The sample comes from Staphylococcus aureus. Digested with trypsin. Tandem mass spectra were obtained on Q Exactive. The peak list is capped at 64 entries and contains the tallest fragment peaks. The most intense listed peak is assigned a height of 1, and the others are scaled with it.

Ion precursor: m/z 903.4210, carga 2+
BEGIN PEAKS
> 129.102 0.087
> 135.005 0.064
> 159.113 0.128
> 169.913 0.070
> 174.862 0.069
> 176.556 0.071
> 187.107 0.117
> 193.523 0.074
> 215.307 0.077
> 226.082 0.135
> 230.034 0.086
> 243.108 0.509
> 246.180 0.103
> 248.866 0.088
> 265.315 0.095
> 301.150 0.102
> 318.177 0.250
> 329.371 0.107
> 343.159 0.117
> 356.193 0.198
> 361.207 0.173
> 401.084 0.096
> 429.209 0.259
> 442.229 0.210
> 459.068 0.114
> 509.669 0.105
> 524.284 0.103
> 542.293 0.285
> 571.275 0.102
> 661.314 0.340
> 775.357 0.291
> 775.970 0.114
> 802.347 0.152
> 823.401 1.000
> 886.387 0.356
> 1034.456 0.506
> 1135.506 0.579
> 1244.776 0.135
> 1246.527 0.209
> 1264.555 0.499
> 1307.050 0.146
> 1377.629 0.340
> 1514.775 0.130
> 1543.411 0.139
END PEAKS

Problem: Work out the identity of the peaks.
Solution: 129.102: y1-18; 159.113: a2; 187.107: b2; 243.108: int. NQ; 246.180: y2; 301.150: b3; 356.193: int. NQL; 361.207: y3; 429.209: b4; 524.284: b5-18; 542.293: b5; 661.314: y6; 775.357: y7; 1034.456: y9; 1135.506: y10; 1246.527: y11-18; 1264.555: y11; 1377.629: y12

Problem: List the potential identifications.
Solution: SVNQLETMQNGNEDVK (0.99)

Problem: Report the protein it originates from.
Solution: ATP-dependent helicase/nuclease subunit A (addA, Q99VC3), residues 962 to 977.